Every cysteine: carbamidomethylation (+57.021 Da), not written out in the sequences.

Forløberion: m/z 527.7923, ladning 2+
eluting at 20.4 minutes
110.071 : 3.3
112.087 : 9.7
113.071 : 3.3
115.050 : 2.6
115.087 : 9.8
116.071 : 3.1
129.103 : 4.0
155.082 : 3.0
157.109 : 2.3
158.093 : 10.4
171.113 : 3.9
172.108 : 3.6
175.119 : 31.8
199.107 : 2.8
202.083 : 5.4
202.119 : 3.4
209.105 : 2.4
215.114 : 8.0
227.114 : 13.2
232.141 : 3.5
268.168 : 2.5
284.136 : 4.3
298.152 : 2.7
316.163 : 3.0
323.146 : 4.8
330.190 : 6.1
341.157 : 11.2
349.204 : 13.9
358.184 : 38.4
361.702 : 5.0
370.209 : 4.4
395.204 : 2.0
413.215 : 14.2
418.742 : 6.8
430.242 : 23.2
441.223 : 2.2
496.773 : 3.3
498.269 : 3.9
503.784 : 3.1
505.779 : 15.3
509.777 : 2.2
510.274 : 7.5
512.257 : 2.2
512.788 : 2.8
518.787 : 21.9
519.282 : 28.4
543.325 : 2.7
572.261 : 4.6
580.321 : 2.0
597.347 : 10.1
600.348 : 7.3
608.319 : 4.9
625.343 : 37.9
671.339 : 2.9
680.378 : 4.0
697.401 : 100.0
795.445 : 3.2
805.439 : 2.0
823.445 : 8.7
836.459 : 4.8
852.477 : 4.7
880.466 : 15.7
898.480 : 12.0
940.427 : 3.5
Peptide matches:
  TTFKFPTGR (prob. 85%)
PTMs: none; Formula: C49H75N13O13; Theoretical neutral mass: 1053.5607 Da; Cleavages seen: 5 of 8; Measured neutral mass: 1053.570 Da; Order taken from the database: F3-F5
Annotation: 175.119 [y1+], 232.141 [y2+], 430.242 [y4+], 852.477 [y7+], 625.343 [b5+], 361.702 [b6++], 823.445 [b7+], 880.466 [b8+], 157.109 [y1-H2O+], 158.093 [y1-NH3+], 215.114 [y2-NH3+], 316.163 [y3-NH3+], 413.215 [y4-NH3+], 608.319 [b5-NH3+], 805.439 [b7-H2O+], 597.347 [a5+], 795.445 [a7+], 518.787 [prec-H2O++], 519.282 [prec-NH3++], 112.087 [imm R-NH3]

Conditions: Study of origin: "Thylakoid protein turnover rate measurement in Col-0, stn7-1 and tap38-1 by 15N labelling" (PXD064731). Taxonomy: Arabidopsis thaliana. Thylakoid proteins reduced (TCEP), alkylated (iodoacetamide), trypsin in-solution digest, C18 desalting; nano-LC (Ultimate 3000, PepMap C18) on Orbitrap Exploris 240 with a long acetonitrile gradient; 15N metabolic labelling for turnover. The sample: strain: Col-0; genotype: wild type; treatment: 15N metabolic labelling. Proteins were cut into peptides with trypsin. Instrument: Orbitrap Exploris 240; fragmentation: HCD.